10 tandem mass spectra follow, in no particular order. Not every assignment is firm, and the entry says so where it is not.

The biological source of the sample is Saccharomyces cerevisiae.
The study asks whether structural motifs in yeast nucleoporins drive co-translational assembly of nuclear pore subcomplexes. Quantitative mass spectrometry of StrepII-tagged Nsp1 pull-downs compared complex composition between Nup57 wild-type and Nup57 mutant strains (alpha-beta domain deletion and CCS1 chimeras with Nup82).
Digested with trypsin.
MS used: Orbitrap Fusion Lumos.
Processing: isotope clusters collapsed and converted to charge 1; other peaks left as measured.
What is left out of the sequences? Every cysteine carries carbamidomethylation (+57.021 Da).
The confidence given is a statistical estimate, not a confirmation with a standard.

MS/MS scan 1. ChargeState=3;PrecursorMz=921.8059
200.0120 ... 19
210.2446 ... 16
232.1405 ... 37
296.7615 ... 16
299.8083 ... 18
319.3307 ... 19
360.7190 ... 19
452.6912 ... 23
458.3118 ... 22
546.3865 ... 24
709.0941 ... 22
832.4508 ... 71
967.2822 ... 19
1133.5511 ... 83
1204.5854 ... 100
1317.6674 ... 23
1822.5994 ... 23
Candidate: GAETTFLQDVIALSIADDASSAELLGR - 60%
Fragment matches: 232.1405: y2 | 458.3118: y4 | 832.4508: y8 | 1133.5511: y11 | 1204.5854: y12 | 1317.6674: y13

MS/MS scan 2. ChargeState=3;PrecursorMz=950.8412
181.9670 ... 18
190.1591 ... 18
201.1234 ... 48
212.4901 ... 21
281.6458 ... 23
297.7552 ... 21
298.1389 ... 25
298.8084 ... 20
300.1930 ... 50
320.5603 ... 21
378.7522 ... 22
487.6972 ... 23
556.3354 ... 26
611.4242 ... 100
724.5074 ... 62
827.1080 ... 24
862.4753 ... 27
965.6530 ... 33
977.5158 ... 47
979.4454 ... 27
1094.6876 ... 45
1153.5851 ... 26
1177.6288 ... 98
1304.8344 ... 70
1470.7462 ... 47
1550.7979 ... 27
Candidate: DSLVSNPHEIYGSM[+15.9949]PLEQLIPIILR - 90%
Elemental formula: C128H208N32O39S | Theoretical neutral mass: 2849.4997 Da | Bonds covered: 6 of 24 | Organism: Saccharomyces cerevisiae
Fragment matches: 611.4242: y5 | 724.5074: y6 | 965.6530: y8 | 1094.6876: y9 | 1304.8344: y11 | 979.4454: b9 | 298.1389: b3-H2O | 300.1930: int. SLV

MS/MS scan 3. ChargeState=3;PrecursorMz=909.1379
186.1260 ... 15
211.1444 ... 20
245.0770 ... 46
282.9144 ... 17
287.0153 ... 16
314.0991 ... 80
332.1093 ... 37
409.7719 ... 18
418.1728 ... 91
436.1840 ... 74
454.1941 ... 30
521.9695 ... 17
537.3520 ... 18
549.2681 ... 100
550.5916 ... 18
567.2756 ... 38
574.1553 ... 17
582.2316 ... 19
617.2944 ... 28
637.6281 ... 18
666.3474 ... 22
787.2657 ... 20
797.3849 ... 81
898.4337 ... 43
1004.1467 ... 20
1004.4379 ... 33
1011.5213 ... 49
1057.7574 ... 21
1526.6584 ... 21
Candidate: DESIPYNLEIVTLNILTPEGYGFK - 60%
Fragment matches: 797.3849: y7 | 898.4337: y8 | 1011.5213: y9 | 245.0770: b2 | 332.1093: b3 | 314.0991: b3-H2O | 617.2944: int. PYNLE

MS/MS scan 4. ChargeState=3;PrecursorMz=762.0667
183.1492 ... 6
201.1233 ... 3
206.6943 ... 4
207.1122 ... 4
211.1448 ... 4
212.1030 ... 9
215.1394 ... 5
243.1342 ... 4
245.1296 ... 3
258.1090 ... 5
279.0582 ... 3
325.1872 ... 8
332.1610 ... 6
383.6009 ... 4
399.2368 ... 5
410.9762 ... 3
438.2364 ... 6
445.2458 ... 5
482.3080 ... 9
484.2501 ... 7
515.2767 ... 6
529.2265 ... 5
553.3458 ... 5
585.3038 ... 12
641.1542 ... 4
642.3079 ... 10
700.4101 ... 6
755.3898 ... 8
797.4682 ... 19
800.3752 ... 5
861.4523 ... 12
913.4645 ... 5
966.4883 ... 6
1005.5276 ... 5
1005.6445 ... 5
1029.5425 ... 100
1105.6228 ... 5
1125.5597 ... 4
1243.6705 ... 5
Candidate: ASPNSTEILQTIPAYIFYQK - 90%
Elemental formula: C106H162N24O32 | Theoretical neutral mass: 2283.1787 Da | Bonds covered: 7 of 19 | Organism: Saccharomyces cerevisiae
Fragment matches: 438.2364: y3 | 585.3038: y4 | 861.4523: y6 | 1029.5425: y8 | 515.2767: y8++ | 1243.6705: y10 | 800.3752: b8 | 913.4645: b9 | 183.1492: int. IP-CO | 211.1448: int. IP | 212.1030: int. PN | 215.1394: int. TI | 243.1342: int. EI | 332.1610: int. PAY | 445.2458: int. IPAY | 529.2265: int. PNSTE | 642.3079: int. PNSTEI

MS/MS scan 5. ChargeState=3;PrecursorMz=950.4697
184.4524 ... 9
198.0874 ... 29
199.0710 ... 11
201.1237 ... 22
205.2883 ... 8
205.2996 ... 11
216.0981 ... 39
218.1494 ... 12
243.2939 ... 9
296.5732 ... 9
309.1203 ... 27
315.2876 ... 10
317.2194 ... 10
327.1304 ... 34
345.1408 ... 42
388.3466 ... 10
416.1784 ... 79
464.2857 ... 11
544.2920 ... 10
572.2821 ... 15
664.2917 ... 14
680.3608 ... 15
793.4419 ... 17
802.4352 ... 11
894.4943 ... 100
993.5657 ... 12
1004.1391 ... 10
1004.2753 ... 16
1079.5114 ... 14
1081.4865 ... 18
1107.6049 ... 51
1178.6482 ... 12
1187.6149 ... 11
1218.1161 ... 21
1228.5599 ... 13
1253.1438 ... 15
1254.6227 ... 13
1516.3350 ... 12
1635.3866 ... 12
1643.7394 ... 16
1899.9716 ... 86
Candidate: [+42.0106]-SSQAFTSVHPNAATSDVNVTIDTFVAK - 90%
Elemental formula: C124H193N33O44 | Theoretical neutral mass: 2848.3879 Da | Bonds covered: 12 of 26 | Organism: Saccharomyces cerevisiae
Fragment matches: 218.1494: y2 | 317.2194: y3 | 464.2857: y4 | 680.3608: y6 | 793.4419: y7 | 894.4943: y8 | 993.5657: y9 | 1107.6049: y10 | 1253.1438: y24++ | 345.1408: b3 | 416.1784: b4 | 664.2917: b6 | 1643.7394: b16 | 201.1237: y2-NH3 | 199.0710: b2-H2O | 327.1304: b3-H2O | 198.0874: int. SQ-H2O | 216.0981: int. SQ

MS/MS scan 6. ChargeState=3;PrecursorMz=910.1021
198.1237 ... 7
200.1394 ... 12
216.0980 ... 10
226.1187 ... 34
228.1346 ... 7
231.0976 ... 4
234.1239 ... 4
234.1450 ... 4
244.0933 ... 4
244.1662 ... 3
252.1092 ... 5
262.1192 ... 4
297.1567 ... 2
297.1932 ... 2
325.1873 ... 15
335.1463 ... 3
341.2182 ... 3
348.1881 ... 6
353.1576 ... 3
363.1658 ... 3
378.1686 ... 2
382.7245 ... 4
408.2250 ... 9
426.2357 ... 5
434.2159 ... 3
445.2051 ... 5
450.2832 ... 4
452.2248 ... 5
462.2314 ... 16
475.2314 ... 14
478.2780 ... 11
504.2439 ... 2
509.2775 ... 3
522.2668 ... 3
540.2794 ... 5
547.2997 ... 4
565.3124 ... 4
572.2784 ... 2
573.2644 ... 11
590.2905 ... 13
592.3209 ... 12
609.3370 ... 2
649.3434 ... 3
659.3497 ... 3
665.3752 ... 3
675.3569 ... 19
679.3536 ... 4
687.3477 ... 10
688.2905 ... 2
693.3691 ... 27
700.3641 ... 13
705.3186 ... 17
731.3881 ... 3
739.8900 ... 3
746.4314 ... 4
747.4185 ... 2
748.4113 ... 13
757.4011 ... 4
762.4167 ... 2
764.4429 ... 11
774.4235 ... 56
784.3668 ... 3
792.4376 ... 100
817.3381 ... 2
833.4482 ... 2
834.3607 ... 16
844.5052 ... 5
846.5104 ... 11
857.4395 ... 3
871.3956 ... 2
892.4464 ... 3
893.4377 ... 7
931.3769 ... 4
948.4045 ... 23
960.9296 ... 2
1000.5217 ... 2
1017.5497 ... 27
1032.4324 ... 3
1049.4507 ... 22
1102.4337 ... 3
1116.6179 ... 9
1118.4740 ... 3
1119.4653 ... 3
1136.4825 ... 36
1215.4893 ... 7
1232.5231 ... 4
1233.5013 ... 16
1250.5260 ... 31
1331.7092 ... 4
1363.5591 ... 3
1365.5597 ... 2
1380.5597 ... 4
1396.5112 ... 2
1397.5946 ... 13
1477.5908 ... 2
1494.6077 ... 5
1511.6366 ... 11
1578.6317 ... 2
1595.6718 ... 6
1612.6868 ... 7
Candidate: NILHNTVPQVTNFNSTNEDQNNSK - 99%
Elemental formula: C113H178N36O43 | Theoretical neutral mass: 2727.2848 Da | Bonds covered: 20 of 23 | Organism: Saccharomyces cerevisiae
Fragment matches: 234.1450: y2 | 348.1881: y3 | 462.2314: y4 | 590.2905: y5 | 705.3186: y6 | 834.3607: y7 | 948.4045: y8 | 1049.4507: y9 | 1136.4825: y10 | 1250.5260: y11 | 1397.5946: y12 | 1511.6366: y13 | 1612.6868: y14 | 228.1346: b2 | 341.2182: b3 | 478.2780: b4 | 592.3209: b5 | 693.3691: b6 | 792.4376: b7 | 1017.5497: b9 | 509.2775: b9++ | 1116.6179: b10 | 609.3370: b11++ | 1331.7092: b12 | 739.8900: b13++ | 445.2051: y4-NH3 | 572.2784: y5-H2O | 573.2644: y5-NH3 | 688.2905: y6-NH3 | 817.3381: y7-NH3 | 931.3769: y8-NH3 | 1032.4324: y9-NH3 | 1118.4740: y10-H2O | 1119.4653: y10-NH3 | 1232.5231: y11-H2O | 1233.5013: y11-NH3 | 1380.5597: y12-NH3 | 1494.6077: y13-NH3 | 1595.6718: y14-NH3 | 675.3569: b6-H2O | 774.4235: b7-H2O | 1000.5217: b9-NH3 | 200.1394: a2 | 450.2832: a4 | 665.3752: a6 | 764.4429: a7 | 198.1237: int. PQ-CO | 216.0980: int. NT | 226.1187: int. PQ | 234.1239: int. NF-CO | 244.0933: int. NE | 252.1092: int. HN | 262.1192: int. NF | 325.1873: int. VPQ | 335.1463: int. HNT-H2O | 353.1576: int. HNT | 363.1658: int. TNF | 426.2357: int. TVPQ | 452.2248: int. HNTV | 540.2794: int. PQVTN | 687.3477: int. PQVTNF

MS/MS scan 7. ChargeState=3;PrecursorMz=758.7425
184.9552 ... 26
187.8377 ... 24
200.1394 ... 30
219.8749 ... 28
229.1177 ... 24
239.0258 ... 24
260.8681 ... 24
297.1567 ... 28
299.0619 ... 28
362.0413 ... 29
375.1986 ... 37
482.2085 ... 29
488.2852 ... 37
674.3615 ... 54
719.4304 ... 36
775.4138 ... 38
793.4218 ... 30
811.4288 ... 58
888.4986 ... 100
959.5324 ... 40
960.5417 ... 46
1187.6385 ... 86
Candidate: QVSLPASQYIDLALTWINNK - 90%
Elemental formula: C104H164N26O31 | Theoretical neutral mass: 2273.2056 Da | Bonds covered: 8 of 19 | Organism: Saccharomyces cerevisiae
Fragment matches: 375.1986: y3 | 488.2852: y4 | 674.3615: y5 | 775.4138: y6 | 888.4986: y7 | 959.5324: y8 | 1187.6385: y10 | 811.4288: b8 | 297.1567: b3-H2O | 793.4218: b8-H2O | 200.1394: a2 | 229.1177: int. ID | 960.5417: y8 isotope

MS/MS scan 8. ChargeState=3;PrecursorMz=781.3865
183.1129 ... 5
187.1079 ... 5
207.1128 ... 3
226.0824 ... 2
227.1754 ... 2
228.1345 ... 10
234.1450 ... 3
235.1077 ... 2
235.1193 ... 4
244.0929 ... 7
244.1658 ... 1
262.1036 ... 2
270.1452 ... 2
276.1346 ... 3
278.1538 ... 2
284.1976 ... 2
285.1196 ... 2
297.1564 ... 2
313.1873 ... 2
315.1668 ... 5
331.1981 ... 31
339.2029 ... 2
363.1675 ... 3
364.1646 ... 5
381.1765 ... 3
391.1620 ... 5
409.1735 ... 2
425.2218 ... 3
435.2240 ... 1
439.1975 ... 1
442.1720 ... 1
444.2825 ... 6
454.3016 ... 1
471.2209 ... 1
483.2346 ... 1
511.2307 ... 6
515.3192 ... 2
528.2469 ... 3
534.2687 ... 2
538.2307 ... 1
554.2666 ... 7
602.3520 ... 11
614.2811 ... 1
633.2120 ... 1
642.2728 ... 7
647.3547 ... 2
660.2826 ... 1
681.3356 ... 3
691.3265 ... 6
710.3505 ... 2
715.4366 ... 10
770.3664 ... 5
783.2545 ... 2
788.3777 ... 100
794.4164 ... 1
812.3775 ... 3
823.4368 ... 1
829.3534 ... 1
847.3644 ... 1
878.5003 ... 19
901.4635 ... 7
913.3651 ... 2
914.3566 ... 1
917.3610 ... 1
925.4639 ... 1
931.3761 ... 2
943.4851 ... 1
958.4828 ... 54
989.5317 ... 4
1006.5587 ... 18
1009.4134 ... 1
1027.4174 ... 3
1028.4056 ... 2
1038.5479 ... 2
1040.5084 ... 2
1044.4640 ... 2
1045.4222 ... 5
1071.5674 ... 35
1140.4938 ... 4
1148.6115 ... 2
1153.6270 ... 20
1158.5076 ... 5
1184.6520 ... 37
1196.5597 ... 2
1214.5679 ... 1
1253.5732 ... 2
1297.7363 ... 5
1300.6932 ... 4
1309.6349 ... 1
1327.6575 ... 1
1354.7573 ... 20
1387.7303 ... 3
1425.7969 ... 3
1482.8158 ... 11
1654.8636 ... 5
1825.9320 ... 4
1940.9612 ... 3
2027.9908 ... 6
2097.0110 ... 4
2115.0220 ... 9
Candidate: GAVSSDGNGDGAGILLGIPHEFMK - 99%
Elemental formula: C101H160N28O34S | Theoretical neutral mass: 2341.1372 Da | Bonds covered: 18 of 23 | Organism: Saccharomyces cerevisiae
Fragment matches: 278.1538: y2 | 425.2218: y3 | 554.2666: y4 | 691.3265: y5 | 788.3777: y6 | 901.4635: y7 | 958.4828: y8 | 1071.5674: y9 | 1184.6520: y10 | 1297.7363: y11 | 1354.7573: y12 | 1425.7969: y13 | 1482.8158: y14 | 1654.8636: y16 | 1825.9320: y18 | 1940.9612: y19 | 2027.9908: y20 | 2115.0220: y21 | 228.1345: b3 | 315.1668: b4 | 917.3610: b11 | 1045.4222: b13 | 1158.5076: b14 | 770.3664: y6-H2O | 2097.0110: y21-H2O | 297.1564: b4-H2O | 1027.4174: b13-H2O | 1140.4938: b14-H2O | 1253.5732: b15-H2O | 187.1079: int. VS | 227.1754: int. IL | 235.1193: int. PH | 244.0929: int. DGA | 284.1976: int. GIL | 364.1646: int. PHE | 511.2307: int. PHEF | 642.2728: int. PHEFM

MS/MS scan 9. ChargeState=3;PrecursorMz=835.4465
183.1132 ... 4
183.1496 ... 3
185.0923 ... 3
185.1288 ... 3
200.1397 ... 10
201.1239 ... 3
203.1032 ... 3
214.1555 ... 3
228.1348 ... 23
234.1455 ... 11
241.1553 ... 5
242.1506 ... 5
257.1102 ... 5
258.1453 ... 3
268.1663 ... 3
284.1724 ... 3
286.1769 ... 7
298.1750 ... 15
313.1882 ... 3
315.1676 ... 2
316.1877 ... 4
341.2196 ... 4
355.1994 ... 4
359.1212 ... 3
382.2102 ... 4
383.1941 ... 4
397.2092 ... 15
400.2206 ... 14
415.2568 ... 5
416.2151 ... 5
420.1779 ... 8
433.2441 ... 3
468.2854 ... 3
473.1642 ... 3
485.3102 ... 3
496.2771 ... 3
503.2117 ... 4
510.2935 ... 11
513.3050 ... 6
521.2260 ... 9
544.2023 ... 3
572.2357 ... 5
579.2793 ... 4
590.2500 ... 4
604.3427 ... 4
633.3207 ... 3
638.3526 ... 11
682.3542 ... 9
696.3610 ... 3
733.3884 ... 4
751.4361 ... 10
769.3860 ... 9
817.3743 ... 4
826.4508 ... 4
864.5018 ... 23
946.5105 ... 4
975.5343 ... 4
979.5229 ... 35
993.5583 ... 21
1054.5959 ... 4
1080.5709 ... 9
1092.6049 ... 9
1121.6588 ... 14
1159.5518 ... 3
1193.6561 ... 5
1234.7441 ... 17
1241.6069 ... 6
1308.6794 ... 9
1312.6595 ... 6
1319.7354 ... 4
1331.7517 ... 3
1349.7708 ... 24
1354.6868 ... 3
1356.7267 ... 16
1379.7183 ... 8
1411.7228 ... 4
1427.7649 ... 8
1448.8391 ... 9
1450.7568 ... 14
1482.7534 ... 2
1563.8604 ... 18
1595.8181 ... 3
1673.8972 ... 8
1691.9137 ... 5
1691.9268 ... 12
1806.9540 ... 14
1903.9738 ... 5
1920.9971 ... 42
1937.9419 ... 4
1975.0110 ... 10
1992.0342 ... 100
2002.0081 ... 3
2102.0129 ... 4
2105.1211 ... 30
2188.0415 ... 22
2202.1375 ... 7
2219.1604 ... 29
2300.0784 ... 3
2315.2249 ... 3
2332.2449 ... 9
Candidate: TALNIANDQDVDLKELLQLYSK - 99%
Elemental formula: C110H182N28O38 | Theoretical neutral mass: 2503.3170 Da | Bonds covered: 18 of 21 | Organism: Saccharomyces cerevisiae
Fragment matches: 234.1455: y2 | 397.2092: y3 | 510.2935: y4 | 638.3526: y5 | 751.4361: y6 | 993.5583: y8 | 1121.6588: y9 | 1234.7441: y10 | 1349.7708: y11 | 1448.8391: y12 | 1563.8604: y13 | 1691.9268: y14 | 1806.9540: y15 | 1920.9971: y16 | 1992.0342: y17 | 2105.1211: y18 | 2219.1604: y19 | 2332.2449: y20 | 286.1769: b3 | 400.2206: b4 | 513.3050: b5 | 1331.7517: y11-H2O | 1903.9738: y16-NH3 | 1975.0110: y17-NH3 | 2202.1375: y19-NH3 | 2315.2249: y20-NH3 | 268.1663: b3-H2O | 382.2102: b4-H2O | 383.1941: b4-NH3 | 496.2771: b5-NH3 | 485.3102: a5 | 185.1288: int. AL | 200.1397: int. LN-CO | 214.1555: int. LQ-CO | 228.1348: int. LN | 242.1506: int. LQ | 258.1453: int. KE | 341.2196: int. LNI | 359.1212: int. DQD | 473.1642: int. NDQD

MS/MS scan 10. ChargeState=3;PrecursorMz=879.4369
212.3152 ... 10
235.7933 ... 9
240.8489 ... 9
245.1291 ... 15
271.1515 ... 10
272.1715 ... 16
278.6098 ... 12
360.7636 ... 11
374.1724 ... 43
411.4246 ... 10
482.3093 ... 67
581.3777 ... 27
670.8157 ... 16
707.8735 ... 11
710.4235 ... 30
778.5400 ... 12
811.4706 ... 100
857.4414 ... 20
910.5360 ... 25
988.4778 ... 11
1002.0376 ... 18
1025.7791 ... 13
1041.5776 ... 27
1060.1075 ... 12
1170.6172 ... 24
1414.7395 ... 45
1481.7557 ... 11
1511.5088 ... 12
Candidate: DSYPFEAGLELPFEMVTEVPIPR - 90%
Elemental formula: C122H182N26O37S | Theoretical neutral mass: 2635.2880 Da | Bonds covered: 9 of 22 | Organism: Saccharomyces cerevisiae
Fragment matches: 272.1715: y2 | 482.3093: y4 | 581.3777: y5 | 710.4235: y6 | 811.4706: y7 | 910.5360: y8 | 1041.5776: y9 | 1170.6172: y10 | 1414.7395: y12 | 707.8735: y12++ | 245.1291: int. PF | 374.1724: int. PFE